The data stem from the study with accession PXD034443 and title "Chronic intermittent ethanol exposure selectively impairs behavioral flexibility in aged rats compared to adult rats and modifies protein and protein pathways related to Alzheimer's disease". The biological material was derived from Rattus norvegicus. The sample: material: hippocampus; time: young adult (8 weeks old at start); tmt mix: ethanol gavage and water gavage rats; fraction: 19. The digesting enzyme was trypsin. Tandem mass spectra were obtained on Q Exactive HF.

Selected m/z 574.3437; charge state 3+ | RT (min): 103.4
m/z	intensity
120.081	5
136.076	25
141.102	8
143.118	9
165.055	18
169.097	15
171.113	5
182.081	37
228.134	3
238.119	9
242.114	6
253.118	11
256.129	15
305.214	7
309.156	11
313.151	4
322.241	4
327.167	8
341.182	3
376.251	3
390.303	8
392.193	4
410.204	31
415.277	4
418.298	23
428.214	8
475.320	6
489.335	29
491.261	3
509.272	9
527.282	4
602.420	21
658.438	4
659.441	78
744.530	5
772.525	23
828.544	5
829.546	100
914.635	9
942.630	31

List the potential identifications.
(+304.21)-IALGLGIPASATVAY
P(correct): 99%

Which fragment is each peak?
ion	m/z
imm(Y)	136.076
int(PA-CO)	141.102
int(LG-CO)	143.118
int(PA)	169.097
int(LG)	171.113
y1	182.081
int(GLG)	228.134
int(PAS-H2O)	238.119
y2	253.118
int(PAS)	256.129
cleaved tag	305.214
int(PASA)	327.167
a1	390.303
b1	418.298
int(PASAT)	428.214
b2	489.335
int(PASATV)	527.282
b3	602.420
b4	659.441
a5	744.530
b5	772.525
b6	829.546
a7	914.635
b7	942.630